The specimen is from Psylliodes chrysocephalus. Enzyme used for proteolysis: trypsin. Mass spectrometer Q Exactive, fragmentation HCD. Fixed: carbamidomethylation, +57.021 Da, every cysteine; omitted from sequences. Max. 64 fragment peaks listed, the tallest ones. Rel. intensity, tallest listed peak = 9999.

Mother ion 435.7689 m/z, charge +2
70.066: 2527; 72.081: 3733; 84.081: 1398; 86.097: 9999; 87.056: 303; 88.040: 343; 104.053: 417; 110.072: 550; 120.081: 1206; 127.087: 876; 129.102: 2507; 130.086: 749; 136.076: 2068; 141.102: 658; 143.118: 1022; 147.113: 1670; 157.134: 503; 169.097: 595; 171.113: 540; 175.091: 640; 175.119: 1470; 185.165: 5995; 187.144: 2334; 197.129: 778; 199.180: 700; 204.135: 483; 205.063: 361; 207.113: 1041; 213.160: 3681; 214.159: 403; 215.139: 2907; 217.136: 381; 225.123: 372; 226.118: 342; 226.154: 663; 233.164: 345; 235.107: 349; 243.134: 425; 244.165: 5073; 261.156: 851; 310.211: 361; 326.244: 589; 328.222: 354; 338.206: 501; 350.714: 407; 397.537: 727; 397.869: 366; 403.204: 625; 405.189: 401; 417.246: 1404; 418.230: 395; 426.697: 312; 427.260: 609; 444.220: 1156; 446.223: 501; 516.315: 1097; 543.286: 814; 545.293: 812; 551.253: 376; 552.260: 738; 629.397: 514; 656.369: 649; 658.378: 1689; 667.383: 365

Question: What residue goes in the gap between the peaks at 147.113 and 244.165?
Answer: Gap 97.052: proline (P), residue mass 97.053.

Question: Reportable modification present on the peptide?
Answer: No, nothing to report.

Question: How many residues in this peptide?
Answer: Peptide length = 8 residues.

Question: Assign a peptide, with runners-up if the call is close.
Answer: VLLVSDPK - 0.99

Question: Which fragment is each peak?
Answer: imm. P = 70.066; imm. V = 72.081; imm. K-NH3 = 84.081; imm. L/I = 86.097; imm. D = 88.040; y1-H2O = 129.102; y1-NH3 = 130.086; y1 = 147.113; a2 = 185.165; b2 = 213.160; y2-H2O = 226.154; y2 = 244.165; b3 = 326.244; precursor-NH3++ = 427.260; y4 = 446.223; y5 = 545.293; y6 = 658.378

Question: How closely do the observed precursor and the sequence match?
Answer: The mass error is +1.2 ppm, as the calculated m/z is 435.7684.

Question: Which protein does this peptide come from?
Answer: Insulin-degrading enzyme (PSYICH_LOCUS4806, A0A9P0CLR2), residues 81 to 88.

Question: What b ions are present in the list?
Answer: b2 and b3.